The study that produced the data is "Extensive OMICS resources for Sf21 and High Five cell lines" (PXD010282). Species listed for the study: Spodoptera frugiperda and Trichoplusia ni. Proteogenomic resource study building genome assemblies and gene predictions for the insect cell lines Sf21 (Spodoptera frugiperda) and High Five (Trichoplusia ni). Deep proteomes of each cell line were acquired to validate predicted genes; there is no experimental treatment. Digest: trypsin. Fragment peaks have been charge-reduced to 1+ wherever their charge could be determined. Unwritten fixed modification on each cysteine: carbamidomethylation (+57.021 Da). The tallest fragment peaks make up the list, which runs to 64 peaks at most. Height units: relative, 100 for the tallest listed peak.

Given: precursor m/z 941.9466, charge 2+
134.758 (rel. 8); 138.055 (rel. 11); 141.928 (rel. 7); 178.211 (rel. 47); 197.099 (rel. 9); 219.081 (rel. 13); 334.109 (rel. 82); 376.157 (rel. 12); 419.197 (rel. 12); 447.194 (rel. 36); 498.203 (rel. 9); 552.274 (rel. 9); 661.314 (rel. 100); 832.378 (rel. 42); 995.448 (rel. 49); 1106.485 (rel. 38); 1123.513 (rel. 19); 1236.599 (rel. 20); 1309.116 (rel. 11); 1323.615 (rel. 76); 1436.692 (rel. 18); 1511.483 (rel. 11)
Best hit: AM(+15.99)DLLSIQYGNPSNSEK
Confidence: confident
Modifications: oxidation on M2
Formula: C79H127N21O30S
Error: +0.4 ppm
Intensity explained: 81%
Source protein: Guanine nucleotide-binding protein subunit alpha (LOC113500847, A0A7E5WA38)
Location: 87-103
Protein's organism: Trichoplusia ni
Peak labels: 661.314 (y6) | 832.378 (y8 +GN) | 995.448 (y9 +Y) | 1123.513 (y10 +Q) | 1236.599 (y11 +I) | 1323.615 (y12 +S) | 1436.692 (y13 +L) | 219.081 (b2 +AM(+15.99)) | 334.109 (b3 +D) | 447.194 (b4 +L) | 1106.485 (y10-NH3) | 419.197 (a4) | 376.157 (internal-M(+15.99)DL)